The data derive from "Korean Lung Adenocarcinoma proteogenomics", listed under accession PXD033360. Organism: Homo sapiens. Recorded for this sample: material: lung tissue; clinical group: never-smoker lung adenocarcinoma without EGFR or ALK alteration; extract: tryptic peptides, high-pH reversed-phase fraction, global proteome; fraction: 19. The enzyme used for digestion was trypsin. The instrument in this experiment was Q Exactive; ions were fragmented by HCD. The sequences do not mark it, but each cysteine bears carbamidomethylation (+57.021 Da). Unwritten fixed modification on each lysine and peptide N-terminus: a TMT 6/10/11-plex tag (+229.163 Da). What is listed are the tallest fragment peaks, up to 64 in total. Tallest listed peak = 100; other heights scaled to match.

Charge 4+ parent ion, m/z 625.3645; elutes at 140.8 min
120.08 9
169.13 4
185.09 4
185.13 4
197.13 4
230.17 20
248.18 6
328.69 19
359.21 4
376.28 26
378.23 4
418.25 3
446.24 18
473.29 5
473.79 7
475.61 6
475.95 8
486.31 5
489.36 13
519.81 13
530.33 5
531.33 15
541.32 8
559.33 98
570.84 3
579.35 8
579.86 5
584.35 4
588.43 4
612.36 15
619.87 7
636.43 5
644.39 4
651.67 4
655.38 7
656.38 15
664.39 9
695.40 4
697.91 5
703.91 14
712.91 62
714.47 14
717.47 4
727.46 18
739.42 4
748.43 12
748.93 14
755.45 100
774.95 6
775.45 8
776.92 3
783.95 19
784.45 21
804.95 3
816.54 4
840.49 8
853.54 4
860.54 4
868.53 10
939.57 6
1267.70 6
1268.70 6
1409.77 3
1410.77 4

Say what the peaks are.
y1 +K = 376.28, y2 +I = 489.36, y4 +PQ = 714.47, y6 2+ +TR = 486.31, y7 2+ +W = 579.35, b1 +E = 359.21, b2 +S = 446.24, b3 +L = 559.33, b4 +P = 656.38, b5 +V = 755.45, b6 +I = 868.53, b7 +A = 939.57, y5-NH3 = 853.54, y7-NH3 2+ = 570.84, b3-H2O = 541.32, a2 = 418.25, a3 = 531.33, a5 = 727.46, internal PV-CO = 169.13, internal PS = 185.09, internal IA = 185.13, internal PV = 197.13, whole tag = 230.17

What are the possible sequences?
ESLPVIAAPSM(ox)WTRPQIK (highly likely)